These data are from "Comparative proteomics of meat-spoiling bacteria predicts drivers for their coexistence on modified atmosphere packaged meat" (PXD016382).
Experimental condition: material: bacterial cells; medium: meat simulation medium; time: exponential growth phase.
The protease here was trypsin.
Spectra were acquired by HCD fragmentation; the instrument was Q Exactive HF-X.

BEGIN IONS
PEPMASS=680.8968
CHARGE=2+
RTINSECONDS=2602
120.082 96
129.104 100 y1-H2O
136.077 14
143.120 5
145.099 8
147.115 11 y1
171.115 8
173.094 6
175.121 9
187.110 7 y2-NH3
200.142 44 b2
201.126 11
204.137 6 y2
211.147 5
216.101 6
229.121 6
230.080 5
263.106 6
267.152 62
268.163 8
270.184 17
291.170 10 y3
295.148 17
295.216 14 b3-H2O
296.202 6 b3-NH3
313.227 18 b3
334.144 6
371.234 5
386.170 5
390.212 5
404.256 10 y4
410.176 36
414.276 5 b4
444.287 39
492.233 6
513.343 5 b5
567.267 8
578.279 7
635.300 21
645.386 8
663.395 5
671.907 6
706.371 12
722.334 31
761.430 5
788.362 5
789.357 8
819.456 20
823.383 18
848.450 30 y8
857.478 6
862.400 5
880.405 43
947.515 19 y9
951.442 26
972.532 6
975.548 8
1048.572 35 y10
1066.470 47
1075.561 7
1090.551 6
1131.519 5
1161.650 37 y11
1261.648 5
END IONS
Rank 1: AKLTVSDLELSGK, 0.99
PTMs: none
Formula: C59H105N15O21
Calculated mass: 1359.7609 Da
Mass error: +13.3 ppm
Matched intensity: 33%
Bonds covered: 8 of 12
Residues the ladder does not order: A1-K2, S6-E9
Further peaks fit a co-eluting peptide: FFDAGTSGGMSGAR [z=2] - y1 175.121, b2 295.148, y4 390.212, b3 410.176, y6 578.279, y7 635.300, y8 722.334, y9 823.383, y10 880.405, y11 951.442, y12 1066.470